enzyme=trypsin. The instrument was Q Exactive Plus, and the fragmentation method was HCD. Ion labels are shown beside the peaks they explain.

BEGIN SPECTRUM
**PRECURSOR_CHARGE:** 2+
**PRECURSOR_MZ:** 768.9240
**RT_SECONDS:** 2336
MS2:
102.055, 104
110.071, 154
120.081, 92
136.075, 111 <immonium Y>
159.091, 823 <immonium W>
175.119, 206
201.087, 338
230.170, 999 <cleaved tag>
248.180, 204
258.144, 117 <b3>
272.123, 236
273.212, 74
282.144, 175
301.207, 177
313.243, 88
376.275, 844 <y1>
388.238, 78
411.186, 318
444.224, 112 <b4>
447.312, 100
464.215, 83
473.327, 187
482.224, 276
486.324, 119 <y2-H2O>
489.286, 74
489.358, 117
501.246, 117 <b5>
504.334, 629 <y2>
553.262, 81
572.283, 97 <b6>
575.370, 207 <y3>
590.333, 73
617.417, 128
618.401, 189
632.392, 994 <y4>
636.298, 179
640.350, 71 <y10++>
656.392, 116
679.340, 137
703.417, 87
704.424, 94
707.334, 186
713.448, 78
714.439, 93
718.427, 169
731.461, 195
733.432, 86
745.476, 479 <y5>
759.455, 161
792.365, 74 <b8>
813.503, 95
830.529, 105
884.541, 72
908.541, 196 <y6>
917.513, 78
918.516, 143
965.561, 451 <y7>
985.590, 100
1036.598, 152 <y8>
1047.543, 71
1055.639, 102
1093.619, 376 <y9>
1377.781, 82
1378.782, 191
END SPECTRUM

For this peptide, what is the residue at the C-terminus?
K, that is, lysine.

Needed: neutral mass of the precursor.
Computed: 1535.833 Da. Method: (m/z − 1.00728) × 2.

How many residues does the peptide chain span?
Number of residues: 13.

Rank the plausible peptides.
SGLWGAGYLGAQK[+229.1629], secure

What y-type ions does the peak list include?
y1, y2, y3, y4, y5, y6, y7, y8, y9 and y10.

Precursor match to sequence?
The expected m/z is 768.9222, making the error +2.3 ppm.